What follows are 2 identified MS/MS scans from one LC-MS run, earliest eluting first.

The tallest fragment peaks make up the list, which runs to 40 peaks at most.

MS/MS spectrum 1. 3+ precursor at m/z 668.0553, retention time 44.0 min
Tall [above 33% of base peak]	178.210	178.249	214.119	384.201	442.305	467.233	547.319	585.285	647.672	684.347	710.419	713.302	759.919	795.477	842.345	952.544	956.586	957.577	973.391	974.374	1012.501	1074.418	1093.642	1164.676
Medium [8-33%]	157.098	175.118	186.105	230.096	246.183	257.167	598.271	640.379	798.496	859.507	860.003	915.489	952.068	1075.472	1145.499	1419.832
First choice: VGGAQAVAALAHGTATIAPVVK
Confidence: 99%
Bond coverage: 11 of 21
Measured neutral mass: 2001.144 Da
Peaks accounted for: 157.10: b2, 214.12: b3, 246.18: y2, 442.31: y4, 467.23: b6-NH3, 547.32: y11++, 710.42: y15++, 795.48: y17++, 798.50: y8, 859.51: y18++, 860.00: y18++ 13C, 956.59: y10, 1093.64: y11, 1164.68: y12, 1419.83: y15

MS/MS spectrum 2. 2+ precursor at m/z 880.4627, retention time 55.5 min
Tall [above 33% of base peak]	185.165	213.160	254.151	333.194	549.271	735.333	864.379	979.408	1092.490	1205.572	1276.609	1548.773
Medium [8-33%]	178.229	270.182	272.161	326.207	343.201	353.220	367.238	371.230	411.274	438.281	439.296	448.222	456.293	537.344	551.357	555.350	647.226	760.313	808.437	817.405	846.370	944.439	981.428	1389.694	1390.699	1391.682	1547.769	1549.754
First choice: VLGTLALLDEGETDWK
Confidence: 99%
Bond coverage: 12 of 15
Measured neutral mass: 1758.911 Da
Peaks accounted for: 185.17: a2, 213.16: b2, 254.15: int. LGT-H2O, 270.18: b3, 272.16: int. LGT, 333.19: y2, 343.20: int. GTLA, 353.22: b4-H2O, 371.23: b4, 448.22: y3, 537.34: b6-H2O, 549.27: y4, 555.35: b6, 735.33: y6, 846.37: y7-H2O, 864.38: y7, 979.41: y8, 1092.49: y9, 1205.57: y10, 1276.61: y11, 1389.69: y12, 1390.70: y12 13C, 1547.77: y14, 1548.77: y14 13C

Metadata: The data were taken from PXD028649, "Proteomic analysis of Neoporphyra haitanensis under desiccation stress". This one is from Pyropia haitanensis. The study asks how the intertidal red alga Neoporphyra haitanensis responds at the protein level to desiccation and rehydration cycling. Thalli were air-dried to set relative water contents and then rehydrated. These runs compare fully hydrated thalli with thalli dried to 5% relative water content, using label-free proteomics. Freeze-dried thalli lysed in SDT buffer, acetone-precipitated, trypsin-digested, desalted; peptides fractionated and analysed by nano-LC (Easy-nLC 1200, PepMap C18) MS/MS on an Orbitrap Fusion Lumos; label-free quantification. The sample: material: thalli; treatment: hydrated (control). Peptides were produced with trypsin as the protease. Fragmentation: HCD; instrument: Orbitrap Fusion Lumos.